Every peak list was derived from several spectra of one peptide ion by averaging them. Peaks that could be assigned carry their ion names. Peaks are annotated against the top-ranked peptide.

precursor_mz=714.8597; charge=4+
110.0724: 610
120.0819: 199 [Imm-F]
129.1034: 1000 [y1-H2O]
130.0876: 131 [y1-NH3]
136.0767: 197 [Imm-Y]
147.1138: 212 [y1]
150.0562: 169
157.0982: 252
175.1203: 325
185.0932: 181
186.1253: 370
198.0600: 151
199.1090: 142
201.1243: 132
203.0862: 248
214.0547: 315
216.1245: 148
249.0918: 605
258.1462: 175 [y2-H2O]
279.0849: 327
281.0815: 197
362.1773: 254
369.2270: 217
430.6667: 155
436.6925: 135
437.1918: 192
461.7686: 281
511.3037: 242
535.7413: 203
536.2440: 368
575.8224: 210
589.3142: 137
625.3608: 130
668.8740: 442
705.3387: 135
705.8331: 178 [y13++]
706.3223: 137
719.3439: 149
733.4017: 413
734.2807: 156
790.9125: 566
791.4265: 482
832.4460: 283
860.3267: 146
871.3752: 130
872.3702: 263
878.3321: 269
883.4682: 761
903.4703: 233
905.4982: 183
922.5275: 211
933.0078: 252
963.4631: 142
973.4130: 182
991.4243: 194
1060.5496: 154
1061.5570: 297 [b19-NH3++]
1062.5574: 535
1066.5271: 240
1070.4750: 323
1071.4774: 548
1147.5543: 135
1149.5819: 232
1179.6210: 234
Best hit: Q(pyro)MQFFGARANLAKTMLYAINGGVDEK
Match confidence: weak, 60%
Runners-up: none

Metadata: Organism(s): Escherichia coli. The spectra were recorded with HCD fragmentation.